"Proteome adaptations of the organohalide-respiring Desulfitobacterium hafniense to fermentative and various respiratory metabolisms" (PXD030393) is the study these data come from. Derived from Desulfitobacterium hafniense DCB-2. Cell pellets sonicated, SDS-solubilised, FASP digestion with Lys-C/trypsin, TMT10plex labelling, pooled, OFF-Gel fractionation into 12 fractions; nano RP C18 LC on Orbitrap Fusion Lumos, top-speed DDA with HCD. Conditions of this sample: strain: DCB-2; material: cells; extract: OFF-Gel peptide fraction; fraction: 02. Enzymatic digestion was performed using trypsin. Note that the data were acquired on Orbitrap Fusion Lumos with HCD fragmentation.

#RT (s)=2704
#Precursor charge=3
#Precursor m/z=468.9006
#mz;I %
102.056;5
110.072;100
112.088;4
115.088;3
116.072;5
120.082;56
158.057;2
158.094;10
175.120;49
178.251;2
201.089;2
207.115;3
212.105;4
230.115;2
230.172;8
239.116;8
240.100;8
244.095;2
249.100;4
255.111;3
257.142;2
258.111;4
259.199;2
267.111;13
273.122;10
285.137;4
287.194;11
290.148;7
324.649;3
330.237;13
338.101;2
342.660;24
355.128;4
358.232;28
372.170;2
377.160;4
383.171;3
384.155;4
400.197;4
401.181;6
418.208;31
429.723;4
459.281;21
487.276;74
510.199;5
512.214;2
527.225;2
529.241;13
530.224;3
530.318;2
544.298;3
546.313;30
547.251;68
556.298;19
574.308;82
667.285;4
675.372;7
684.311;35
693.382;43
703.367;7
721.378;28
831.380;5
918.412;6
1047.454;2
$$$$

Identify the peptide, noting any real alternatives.
- [TMT6plex]-GAESFHEQDR (99%)

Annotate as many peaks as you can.
102.056 immonium E; 110.072 immonium H; 112.088 immonium R-NH3; 120.082 immonium F; 158.094 y1-NH3+; 175.120 y1+; 201.089 internal AE; 230.115 internal EQ-CO; 230.172 tag ion; 239.116 internal HE-CO; 240.100 internal EQ-H2O; 244.095 internal QD; 249.100 internal HE-H2O; 257.142 internal FH-CO; 258.111 internal EQ; 259.199 a1+; 267.111 internal HE; 273.122 y2-NH3+; 285.137 internal FH; 287.194 b1+; 290.148 y2+; 330.237 a2+; 342.660 y5++; 358.232 b2+; 372.170 internal SFH; 400.197 y3-H2O+; 401.181 y3-NH3+; 418.208 y3+; 429.723 b6++; 459.281 a3+; 487.276 b3+; 510.199 internal HEQD; 529.241 y4-H2O+; 530.224 y4-NH3+; 546.313 a4+; 547.251 y4+; 556.298 b4-H2O+; 574.308 b4+; 667.285 y5-NH3+; 684.311 y5+; 693.382 a5+; 703.367 b5-H2O+; 721.378 b5+; 831.380 y6+; 918.412 y7+; 1047.454 y8+

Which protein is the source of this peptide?
Oligoendopeptidase, M3 family (Dhaf_2943, B8FYP3), residues 29 to 38.

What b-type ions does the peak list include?
b1, b2, b3, b4, b5 and b6.

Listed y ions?
y1, y2, y3, y4, y5, y6, y7 and y8.

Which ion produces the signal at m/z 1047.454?
m/z 1047.454, ion y8+, the last 8 residues (ESFHEQDR), charge 1+.